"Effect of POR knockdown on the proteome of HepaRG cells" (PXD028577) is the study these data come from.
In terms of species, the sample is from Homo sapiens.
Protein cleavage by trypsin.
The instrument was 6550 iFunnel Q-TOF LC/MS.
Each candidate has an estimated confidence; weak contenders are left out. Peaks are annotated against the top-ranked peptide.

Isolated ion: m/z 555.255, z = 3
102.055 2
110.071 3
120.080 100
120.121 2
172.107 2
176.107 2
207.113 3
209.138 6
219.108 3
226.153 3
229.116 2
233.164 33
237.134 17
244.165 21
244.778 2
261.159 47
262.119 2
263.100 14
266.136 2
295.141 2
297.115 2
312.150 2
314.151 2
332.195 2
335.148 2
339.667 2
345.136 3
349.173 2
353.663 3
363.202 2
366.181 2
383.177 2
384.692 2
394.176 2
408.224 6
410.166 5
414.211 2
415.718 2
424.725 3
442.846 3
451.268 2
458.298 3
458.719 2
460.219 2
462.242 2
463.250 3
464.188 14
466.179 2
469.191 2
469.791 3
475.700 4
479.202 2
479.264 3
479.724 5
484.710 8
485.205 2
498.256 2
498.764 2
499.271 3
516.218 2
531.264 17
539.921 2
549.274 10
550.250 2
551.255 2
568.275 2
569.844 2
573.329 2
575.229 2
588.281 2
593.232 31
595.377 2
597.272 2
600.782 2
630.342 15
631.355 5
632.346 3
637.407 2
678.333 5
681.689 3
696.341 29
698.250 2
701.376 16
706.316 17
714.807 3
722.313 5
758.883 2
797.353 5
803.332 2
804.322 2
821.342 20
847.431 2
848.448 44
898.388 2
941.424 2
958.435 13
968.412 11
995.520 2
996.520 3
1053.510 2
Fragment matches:
m/z 120.080: immonium F
m/z 593.232: y4
m/z 696.341: b7
m/z 821.342: y6
m/z 706.316: y5
m/z 531.264: b6-H2O
m/z 237.134: b2
m/z 263.100: internal FD
m/z 464.188: y3
m/z 958.435: b9
m/z 968.412: y7
m/z 549.274: b6
m/z 484.710: y7++
m/z 209.138: a2
m/z 678.333: b7-H2O
m/z 410.166: internal FFD
m/z 479.724: b9++
m/z 475.700: y7-H2O++
m/z 110.071: immonium H
m/z 353.663: y5++
m/z 460.219: internal PGASF
m/z 102.055: immonium E
m/z 803.332: y6-H2O
m/z 297.115: y4++
m/z 266.136: b6-H2O++
m/z 600.782: b11++
m/z 295.141: internal FF
m/z 462.242: b5
m/z 804.322: y6-NH3
m/z 229.116: internal DI
m/z 335.148: y2
m/z 1053.510: b10-H2O
m/z 339.667: b7-H2O++
m/z 575.229: y4-H2O
Leading candidate: HVPGASFFDIEEC[Carbamidomethyl]R
Certainty: 0.99
Cleavages seen: 9 of 13
Source protein: Thiosulfate sulfurtransferase (TST, Q16762)
Position in protein: 52-65
Residues the ladder does not order: H1-V2, P3-A5, C13-R14